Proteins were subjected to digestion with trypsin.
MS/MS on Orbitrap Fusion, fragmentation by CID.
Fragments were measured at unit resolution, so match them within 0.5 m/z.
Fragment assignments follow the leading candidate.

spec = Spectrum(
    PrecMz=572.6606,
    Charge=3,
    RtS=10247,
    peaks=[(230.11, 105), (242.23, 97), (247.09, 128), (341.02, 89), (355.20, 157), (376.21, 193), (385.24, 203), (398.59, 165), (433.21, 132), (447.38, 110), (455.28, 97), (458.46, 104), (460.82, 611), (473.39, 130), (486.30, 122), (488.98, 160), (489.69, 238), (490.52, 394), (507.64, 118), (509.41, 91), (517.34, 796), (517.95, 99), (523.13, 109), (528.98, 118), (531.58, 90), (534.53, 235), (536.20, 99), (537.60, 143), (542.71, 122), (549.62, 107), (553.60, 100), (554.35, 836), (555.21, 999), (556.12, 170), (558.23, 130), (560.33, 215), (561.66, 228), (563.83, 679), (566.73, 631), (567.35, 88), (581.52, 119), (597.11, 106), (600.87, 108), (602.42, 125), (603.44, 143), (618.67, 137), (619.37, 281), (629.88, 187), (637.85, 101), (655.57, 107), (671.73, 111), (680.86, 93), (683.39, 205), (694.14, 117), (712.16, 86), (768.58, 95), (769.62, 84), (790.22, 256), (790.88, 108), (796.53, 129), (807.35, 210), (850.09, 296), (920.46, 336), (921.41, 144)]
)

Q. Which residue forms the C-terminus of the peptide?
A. R (arginine).

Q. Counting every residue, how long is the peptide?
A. Peptide length = 12 residues.

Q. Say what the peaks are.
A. 555.21 (y4) | 683.39 (y5 +Q) | 398.59 (y6++ +L) | 455.28 (y7++ +L) | 807.35 (b5) | 920.46 (b6 +L) | 460.82 (b6++) | 517.34 (b7++ +L) | 581.52 (b8++ +Q) | 629.88 (b9++ +P) | 566.73 (precursor-H2O+++) | 556.12 (y4 13C) | 921.41 (b6 13C)

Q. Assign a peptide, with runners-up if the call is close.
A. {"[TMT6plex]-SETFLLLQPWPR": 0.99}

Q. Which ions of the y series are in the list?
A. y4, y5, y6 and y7.